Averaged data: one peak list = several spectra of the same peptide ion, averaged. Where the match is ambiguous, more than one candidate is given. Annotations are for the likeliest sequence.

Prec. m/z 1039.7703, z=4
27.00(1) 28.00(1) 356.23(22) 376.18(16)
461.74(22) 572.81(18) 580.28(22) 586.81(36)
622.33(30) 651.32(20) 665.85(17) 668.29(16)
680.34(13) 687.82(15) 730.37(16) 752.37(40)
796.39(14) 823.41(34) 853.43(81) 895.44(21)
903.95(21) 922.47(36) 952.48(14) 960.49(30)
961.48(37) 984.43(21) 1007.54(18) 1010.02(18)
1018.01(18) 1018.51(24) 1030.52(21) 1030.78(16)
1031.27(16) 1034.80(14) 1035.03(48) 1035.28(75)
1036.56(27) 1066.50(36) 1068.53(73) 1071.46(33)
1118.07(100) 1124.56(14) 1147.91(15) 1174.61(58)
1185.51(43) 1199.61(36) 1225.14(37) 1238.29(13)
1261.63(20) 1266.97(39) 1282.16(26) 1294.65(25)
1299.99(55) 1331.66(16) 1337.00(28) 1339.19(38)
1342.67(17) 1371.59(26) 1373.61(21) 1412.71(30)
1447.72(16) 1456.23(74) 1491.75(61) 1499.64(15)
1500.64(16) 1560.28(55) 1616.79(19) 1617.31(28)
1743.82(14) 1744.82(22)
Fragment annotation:
356.23  b3
461.74  b9++
580.28  y6
586.81  b11++
622.33  b12++
651.32  y7
665.85  b13++
730.37  b14-H2O++
752.37  y8
823.41  y9
853.43  y17++
922.47  b9
961.48  b18++
1018.01  y20++
1018.51  y20++ iso1
1035.28  prec-H2O++++
1066.50  y11
1068.53  y21++
1118.07  b21++
1124.56  y32+++
1174.61  y23++
1225.14  y24++
Candidate: KQVSDGVAHIHASFN[Deamidated]N[Deamidated]TIVTITDRQGNALGWATAGGSGFR (fairly confident, 90%)
PTMs: deamidation on N15 and deamidation on N16
Formula: C180H279N55O59
Calculated mass: 4155.0522 Da
Explained intensity: 42%
Bonds covered: 18 of 39
Order not shown by the fragments: K1-V3, S4-A8, I10-H11, F14-N16, T22-D23, R24-L29, G30-W31, G35-R40

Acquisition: Source species: Escherichia coli. The peptide ions were fragmented by HCD.